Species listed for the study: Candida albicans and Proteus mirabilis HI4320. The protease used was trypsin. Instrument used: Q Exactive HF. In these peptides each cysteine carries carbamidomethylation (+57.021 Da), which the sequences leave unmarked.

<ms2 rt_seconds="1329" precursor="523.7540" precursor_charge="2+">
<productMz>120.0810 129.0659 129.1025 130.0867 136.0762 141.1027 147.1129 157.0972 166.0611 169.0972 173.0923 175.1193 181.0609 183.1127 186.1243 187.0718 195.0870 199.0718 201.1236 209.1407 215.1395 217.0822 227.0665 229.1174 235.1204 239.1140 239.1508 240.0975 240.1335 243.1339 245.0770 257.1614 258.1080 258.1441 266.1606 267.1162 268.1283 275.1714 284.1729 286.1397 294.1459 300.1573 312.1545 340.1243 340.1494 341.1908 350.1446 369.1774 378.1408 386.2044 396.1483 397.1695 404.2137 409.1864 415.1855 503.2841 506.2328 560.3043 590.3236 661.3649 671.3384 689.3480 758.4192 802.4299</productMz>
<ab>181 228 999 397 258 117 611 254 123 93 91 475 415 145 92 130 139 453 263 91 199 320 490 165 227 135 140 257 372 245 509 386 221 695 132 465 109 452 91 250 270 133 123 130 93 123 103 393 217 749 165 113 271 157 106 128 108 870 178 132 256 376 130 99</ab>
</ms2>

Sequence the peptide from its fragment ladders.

In neutral form, the 2+ precursor at m/z 523.7540 has a mass of 1045.493 Da.

y ions read from the C-terminal end; the starting point is water plus a proton (19.018):
y1 147.1129: +128.0951 = K
y2 275.1714: +128.0585 = Q
y3 404.2137: +129.0423 = E
y4 503.2841: +99.0704 = V
y5 560.3043: +57.0202 = G
y6 689.3480: +129.0437 = E
y7 802.4299: +113.0819 = L/I
Step from the last y ion to MH+: 244.07 = a gap that could be D + E, or M(+15.99) + P

What the steps support is {244.07}LEGVEQK; they leave the rest open. Read L as L or I.

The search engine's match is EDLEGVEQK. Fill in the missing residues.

Gap 244.07 -> ED (244.070)
The peptide's calculated mass is 1045.493 Da.

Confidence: very high, 99%
Matched peaks:
| m/z | ion |
|---|---|
| 129.1025 | y1-H2O |
| 560.3043 | y5 |
| 386.2044 | y3-H2O |
| 258.1441 | y2-NH3 |
| 147.1129 | y1 |
| 245.0770 | b2 |
| 227.0665 | b2-H2O |
| 275.1714 | y2 |
| 130.0867 | y1-NH3 |
| 257.1614 | y2-H2O |
| 689.3480 | y6 |
| 217.0822 | a2 |
| 404.2137 | y3 |
| 671.3384 | y6-H2O |
| 286.1397 | int EGV |
| 300.1573 | int LEG |
| 503.2841 | y4 |
| 268.1283 | int EGV-H2O |
| 415.1855 | int DLEG |
| 802.4299 | y7 |
| 340.1494 | b3-H2O |